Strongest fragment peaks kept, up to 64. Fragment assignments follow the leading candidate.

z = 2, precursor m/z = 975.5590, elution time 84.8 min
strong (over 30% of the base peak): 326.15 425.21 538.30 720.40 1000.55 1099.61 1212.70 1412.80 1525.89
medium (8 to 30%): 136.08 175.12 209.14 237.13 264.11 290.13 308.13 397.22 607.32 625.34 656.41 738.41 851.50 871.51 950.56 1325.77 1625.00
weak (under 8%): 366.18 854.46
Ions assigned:
y1	175.12
y6	656.41
y8	871.51
y9	1000.55
y10	1099.61
y11	1212.70
y12	1325.77
y13	1412.80
y14	1525.89
b3	326.15
b4	425.21
b5	538.30
b6	625.34
b7	738.41
b8	851.50
b9	950.56
b3-H2O	308.13
b6-H2O	607.32
b7-H2O	720.40
a4	397.22
int HV-CO	209.14
int HV	237.13
Proposed peptide: STHVLSLLVENTPGLLTR
Est. probability: 99%
Modifications: none
Chemical formula: C86H148N24O27
Bond coverage: 10 of 17
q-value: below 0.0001

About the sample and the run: Organism: Microbacterium sp. The proteins underwent trypsin digestion. MS/MS acquired on Q Exactive HF.